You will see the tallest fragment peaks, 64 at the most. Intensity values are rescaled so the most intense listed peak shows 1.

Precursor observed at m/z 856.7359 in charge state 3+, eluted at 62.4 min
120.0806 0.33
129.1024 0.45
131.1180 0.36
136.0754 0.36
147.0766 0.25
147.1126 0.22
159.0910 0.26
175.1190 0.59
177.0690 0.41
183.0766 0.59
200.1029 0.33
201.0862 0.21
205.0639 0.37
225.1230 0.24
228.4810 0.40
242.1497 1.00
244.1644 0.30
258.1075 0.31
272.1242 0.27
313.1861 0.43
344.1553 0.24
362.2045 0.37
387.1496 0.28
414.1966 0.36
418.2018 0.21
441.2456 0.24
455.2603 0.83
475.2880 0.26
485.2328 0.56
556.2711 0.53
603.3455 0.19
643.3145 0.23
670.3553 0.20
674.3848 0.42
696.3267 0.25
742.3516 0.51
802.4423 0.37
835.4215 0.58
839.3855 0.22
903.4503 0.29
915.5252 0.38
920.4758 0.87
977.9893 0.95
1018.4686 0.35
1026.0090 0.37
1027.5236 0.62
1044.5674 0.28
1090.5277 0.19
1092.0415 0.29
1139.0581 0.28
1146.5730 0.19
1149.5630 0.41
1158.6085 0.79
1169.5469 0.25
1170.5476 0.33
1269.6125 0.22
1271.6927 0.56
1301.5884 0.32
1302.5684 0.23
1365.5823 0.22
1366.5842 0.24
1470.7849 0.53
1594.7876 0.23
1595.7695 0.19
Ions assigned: 147.0766 y1 +Q, 903.4503 y8, 1018.4686 y9 +D, 1146.5730 y10 +K, 1594.7876 y14, 1026.0090 y18^2, 1090.5277 y19^2 +E, 1139.0581 y20^2 +P, 205.0639 b2 +TC, 177.0690 a2, 136.0754 immonium Y
Best match: TCSPESQQIYGDIKDVRLDGESQ 0.90
Elemental formula: C106H170N30O42S
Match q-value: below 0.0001

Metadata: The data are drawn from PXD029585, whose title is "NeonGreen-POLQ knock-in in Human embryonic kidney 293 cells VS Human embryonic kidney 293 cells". The sample under study is from Homo sapiens. Sample conditions: strain: HEK-293T; material: nuclear extract; extract: mNeonGreen-Trap immunoprecipitation. Protease used: trypsin. Spectra were acquired by HCD fragmentation; the instrument was Orbitrap Exploris 480.